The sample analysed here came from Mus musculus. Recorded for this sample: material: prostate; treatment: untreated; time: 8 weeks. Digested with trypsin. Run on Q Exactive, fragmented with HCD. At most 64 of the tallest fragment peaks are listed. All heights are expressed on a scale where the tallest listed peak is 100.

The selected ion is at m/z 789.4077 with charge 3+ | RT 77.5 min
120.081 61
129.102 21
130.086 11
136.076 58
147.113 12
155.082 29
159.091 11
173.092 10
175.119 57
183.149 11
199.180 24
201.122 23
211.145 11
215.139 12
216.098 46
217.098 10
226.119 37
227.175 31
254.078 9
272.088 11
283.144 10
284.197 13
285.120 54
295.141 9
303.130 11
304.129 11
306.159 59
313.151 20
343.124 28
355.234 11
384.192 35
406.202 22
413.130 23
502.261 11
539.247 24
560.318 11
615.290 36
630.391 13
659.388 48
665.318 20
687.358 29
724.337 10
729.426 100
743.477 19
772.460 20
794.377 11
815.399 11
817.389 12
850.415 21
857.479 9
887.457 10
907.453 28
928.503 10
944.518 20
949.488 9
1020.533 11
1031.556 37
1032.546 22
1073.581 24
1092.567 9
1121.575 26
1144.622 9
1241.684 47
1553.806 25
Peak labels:
Imm-W	159.091
y1	175.119
b2	216.098
int(PGA)	226.119
int(LLG)	284.197
b3-H2O	285.120
int(SQP-H2O)	295.141
b3	303.130
int(SQP)	313.151
b4-H2O	384.192
y4	406.202
y5-NH3	502.261
b6-NH3	539.247
y7	729.426
y8	857.479
y9	944.518
y10	1031.556
y21^2	1032.546
y11	1144.622
y12	1241.684
Peptide call: SQSVPGAWPGASPLSSQPLLGSSR (90%)
Modifications: none
Explained intensity: 40%
Backbone bonds with an ion: 10 of 23
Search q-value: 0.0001
Species: Mus musculus
Neutral mass: 2365.201 Da
Stretches of unproven order: S1-Q2, V4-S12, P18-L20, G21-S23